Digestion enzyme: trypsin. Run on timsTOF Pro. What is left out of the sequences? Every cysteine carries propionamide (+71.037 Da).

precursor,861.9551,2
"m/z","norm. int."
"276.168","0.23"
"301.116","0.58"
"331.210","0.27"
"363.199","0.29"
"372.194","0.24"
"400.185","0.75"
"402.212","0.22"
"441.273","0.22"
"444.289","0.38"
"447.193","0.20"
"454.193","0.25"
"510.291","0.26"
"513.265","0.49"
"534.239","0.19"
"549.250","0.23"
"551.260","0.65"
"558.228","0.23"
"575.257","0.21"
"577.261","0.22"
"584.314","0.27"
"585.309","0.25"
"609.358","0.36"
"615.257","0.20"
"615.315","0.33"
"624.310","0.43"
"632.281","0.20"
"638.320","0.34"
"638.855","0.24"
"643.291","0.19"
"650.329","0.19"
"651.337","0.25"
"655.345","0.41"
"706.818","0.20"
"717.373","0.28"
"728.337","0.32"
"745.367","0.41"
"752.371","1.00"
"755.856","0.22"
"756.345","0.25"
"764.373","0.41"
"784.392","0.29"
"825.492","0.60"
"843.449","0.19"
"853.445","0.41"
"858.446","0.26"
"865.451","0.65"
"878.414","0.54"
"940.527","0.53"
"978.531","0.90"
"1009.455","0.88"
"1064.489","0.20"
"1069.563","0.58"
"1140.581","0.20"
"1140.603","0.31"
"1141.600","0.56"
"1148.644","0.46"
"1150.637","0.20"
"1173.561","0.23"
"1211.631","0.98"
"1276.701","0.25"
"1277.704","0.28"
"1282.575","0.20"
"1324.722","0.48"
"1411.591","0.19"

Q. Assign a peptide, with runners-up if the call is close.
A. FNGQQGIIIQNFSTR - near certain

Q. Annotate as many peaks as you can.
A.
276.17,y2
363.20,y3
624.31,y5
752.37,y6
865.45,y7
978.53,y8
1148.64,y10
1276.70,y11
638.86,y11 2+
447.19,b4
575.26,b5
632.28,b6
745.37,b7
858.45,b8
558.23,b5-NH3
615.26,b6-NH3
728.34,b7-NH3
717.37,a7
853.45,precursor-NH3 2+
1277.70,y11 isotope

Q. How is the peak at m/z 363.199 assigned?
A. Identity of m/z 363.199: y3 - the last 3 residues (STR), charge 1+.